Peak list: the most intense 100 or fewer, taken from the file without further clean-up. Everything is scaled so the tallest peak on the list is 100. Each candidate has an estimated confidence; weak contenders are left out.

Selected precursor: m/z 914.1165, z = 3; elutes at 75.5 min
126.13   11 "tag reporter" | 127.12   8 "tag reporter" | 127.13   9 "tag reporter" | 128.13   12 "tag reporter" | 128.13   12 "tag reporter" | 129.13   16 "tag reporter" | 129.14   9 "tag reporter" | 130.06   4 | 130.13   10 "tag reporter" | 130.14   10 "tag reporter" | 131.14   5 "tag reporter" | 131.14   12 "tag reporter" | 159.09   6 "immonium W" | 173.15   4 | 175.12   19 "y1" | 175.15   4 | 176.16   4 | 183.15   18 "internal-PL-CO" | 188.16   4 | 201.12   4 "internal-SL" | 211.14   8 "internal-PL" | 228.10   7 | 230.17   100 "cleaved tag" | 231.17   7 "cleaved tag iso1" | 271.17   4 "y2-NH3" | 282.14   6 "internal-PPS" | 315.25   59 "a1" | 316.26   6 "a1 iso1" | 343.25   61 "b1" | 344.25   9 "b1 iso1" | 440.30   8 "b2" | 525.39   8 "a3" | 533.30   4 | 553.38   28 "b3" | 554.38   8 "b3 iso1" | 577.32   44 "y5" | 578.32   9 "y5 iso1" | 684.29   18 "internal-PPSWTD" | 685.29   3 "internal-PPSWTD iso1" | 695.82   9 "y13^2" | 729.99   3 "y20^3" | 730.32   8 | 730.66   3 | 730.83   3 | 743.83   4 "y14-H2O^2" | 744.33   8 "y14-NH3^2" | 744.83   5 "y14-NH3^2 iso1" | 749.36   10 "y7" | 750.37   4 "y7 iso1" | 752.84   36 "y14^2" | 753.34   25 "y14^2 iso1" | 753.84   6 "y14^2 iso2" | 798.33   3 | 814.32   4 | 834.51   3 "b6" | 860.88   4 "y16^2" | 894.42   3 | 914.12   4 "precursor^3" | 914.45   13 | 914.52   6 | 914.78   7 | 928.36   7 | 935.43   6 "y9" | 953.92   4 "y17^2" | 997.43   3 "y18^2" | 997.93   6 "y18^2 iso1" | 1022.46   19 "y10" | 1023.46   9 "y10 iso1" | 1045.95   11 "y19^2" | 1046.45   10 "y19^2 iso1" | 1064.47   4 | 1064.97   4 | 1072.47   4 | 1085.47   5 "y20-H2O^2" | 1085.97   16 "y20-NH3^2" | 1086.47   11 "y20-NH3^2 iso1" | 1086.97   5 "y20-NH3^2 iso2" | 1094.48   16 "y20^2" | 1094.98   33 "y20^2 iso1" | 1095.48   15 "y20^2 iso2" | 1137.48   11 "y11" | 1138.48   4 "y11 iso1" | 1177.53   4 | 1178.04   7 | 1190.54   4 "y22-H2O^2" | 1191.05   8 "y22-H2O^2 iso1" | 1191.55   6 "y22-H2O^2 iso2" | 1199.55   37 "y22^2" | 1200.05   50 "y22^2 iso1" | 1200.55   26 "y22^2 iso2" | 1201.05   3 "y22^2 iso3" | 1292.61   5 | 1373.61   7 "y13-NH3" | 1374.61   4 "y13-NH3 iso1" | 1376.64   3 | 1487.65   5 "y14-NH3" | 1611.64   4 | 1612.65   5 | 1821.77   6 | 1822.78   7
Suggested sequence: [TMT6plex]-IPLPPSWTDNPRDSGEGDTTSLR [0.99]
Matched intensity: 88%
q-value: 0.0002
Source protein: Ankyrin-1 (Ank1, Q02357)
Precursor neutral mass: 2739.328 Da
Order taken from the database: T8-D9, P11-R12, G15-E16, G17-D18, T19-L22

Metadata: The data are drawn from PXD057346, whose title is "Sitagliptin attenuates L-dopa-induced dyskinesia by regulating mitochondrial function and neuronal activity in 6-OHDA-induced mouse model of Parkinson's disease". The sample is from Mus musculus. Recorded for this sample: run type: fraction series; material: striatum; mixed conditions: vehicle + L-dopa and sitagliptin + L-dopa; fraction: fraction 05. Digested with trypsin. The instrument was Orbitrap Exploris 240, and the fragmentation method was HCD.